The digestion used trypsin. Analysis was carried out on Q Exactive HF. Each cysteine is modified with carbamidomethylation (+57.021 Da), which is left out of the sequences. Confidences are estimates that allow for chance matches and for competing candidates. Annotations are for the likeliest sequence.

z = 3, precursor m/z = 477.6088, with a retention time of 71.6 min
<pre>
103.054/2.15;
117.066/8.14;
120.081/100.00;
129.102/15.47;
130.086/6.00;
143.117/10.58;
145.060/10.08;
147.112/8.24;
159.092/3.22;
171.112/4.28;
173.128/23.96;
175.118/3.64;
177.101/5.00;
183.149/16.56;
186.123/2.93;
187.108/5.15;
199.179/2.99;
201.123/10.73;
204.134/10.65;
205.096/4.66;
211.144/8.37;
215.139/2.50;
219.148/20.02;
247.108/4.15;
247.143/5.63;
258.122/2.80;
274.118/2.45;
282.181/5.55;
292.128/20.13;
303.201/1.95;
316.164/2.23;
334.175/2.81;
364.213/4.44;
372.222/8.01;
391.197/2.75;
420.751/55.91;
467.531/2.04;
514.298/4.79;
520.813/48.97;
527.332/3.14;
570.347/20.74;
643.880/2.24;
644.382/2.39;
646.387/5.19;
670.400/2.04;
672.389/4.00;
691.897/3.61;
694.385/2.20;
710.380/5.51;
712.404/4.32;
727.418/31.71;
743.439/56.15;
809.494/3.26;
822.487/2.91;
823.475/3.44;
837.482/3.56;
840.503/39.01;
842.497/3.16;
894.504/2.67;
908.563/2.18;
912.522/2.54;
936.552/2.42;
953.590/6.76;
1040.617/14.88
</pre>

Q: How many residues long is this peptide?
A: Length: 14 residues.

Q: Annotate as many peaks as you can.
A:
- y1 +K, 147.112
- y2 +G, 204.134
- y3 +V, 303.201
- y5 +PN, 514.298
- y6 +R, 670.400
- y7 +G, 727.418
- y7(2+), 364.213
- y8 +I, 840.503
- y8(2+), 420.751
- y9 +I, 953.590
- y10 +S, 1040.617
- y10(2+), 520.813
- y11(2+) +V, 570.347
- y12(2+) +F, 643.880
- y13(2+) +G, 672.389
- b2 +SG, 145.060
- b3 +F, 292.128
- b4 +V, 391.197
- y1-18, 129.102
- y1-17, 130.086
- y2-18, 186.123
- y2-17, 187.108
- y8-17, 823.475
- y9-17, 936.552
- b3-18, 274.118
- a2, 117.066
- internal-IG-28, 143.117
- internal-IG, 171.112
- internal-SI-28, 173.128
- internal-GF-28, 177.101
- internal-SI, 201.123
- internal-GF, 205.096
- internal-FV-28, 219.148
- internal-FV, 247.143
- internal-FVS-18, 316.164
- internal-FVS, 334.175
- imm F, 120.081
- y12(2+) isotope, 644.382

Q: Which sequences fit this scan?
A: SGFVSIIGRPNVGK (secure)

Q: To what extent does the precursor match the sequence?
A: The calculated value is m/z 477.6087, and the resulting error is +0.3 ppm.

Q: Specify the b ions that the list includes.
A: b2, b3 and b4.

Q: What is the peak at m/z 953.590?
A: It is y9 at m/z 953.590: the last 9 residues (IIGRPNVGK), charge 1+.

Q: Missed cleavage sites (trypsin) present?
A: Count: 0.